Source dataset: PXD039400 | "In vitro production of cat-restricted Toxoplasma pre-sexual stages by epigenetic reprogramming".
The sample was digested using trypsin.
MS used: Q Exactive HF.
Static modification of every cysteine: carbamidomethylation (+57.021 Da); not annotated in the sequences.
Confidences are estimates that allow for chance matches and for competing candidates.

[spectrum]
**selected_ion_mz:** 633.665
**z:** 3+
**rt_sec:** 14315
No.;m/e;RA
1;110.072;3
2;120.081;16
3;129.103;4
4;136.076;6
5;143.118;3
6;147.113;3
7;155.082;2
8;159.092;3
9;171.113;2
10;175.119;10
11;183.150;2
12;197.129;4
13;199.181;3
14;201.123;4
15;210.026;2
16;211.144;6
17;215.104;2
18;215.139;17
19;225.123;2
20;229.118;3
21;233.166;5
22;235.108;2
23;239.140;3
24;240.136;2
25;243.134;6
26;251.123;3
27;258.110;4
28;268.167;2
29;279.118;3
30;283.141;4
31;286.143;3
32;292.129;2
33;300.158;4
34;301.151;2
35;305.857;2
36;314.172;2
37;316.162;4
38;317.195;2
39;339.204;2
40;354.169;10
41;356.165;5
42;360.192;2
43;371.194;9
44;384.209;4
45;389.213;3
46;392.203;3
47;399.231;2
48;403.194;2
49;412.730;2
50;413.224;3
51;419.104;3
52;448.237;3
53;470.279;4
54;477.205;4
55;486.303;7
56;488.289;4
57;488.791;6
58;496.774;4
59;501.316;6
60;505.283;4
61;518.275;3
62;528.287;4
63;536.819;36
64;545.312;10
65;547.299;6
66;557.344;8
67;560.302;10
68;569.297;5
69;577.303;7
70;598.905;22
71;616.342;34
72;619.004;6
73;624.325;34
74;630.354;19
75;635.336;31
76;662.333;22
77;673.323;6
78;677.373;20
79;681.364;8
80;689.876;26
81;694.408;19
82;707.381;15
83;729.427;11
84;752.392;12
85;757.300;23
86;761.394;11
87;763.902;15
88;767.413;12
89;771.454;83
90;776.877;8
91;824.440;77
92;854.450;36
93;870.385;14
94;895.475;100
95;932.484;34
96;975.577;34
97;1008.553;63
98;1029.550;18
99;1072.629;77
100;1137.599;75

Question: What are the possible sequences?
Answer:
  EIMFLQELAGHENIVR (0.99)

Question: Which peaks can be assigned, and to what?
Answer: Imm-H at 110.072, Imm-F at 120.081, y1+ at 175.119, a2+ at 215.139, b2-H2O+ at 225.123, b2+ at 243.134, internal ELA at 314.172, b3-H2O+ at 356.165, internal LQE at 371.194, y6++ at 384.209, internal IMF at 392.203, y7++ at 412.730, y8++ at 448.237, y4+ at 501.316, internal IMFL at 505.283, y10-H2O++ at 560.302, y10++ at 569.297, y11-H2O++ at 624.325, y5+ at 630.354, y12-NH3++ at 681.364, y12++ at 689.876, y6+ at 767.413, y7+ at 824.440, y8+ at 895.475, y9+ at 1008.553, y10+ at 1137.599